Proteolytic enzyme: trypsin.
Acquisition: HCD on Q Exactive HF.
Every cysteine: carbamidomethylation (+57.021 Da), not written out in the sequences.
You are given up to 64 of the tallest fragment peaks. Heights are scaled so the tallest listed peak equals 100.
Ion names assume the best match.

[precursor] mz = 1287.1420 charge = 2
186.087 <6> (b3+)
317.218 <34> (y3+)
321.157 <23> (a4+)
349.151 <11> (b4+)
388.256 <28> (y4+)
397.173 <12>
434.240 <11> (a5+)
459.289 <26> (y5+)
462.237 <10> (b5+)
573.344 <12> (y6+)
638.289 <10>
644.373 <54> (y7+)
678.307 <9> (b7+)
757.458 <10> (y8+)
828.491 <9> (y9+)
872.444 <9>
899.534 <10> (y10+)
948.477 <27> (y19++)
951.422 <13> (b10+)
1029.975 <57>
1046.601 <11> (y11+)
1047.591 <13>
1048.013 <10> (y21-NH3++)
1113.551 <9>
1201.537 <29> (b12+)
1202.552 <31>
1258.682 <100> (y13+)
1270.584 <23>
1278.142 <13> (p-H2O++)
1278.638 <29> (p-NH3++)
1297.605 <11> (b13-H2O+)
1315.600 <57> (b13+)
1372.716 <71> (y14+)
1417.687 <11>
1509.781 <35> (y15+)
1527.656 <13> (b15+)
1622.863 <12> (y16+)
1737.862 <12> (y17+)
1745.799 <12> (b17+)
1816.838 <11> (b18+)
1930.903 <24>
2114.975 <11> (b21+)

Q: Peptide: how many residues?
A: Residue count: 26.

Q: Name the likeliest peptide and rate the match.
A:
  AGGYLTDGTDLHNPDFAAIANAAGIK	99%

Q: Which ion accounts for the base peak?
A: m/z 1258.682 is y13+: the last 13 residues (PDFAAIANAAGIK), charge 1+.

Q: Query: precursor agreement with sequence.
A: Expected m/z 1287.1352; deviation +5.3 ppm.

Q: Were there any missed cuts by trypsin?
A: The peptide contains none.

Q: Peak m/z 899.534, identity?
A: The ion at m/z 899.534 is y10+, corresponding to the last 10 residues (AAIANAAGIK), charge 1+.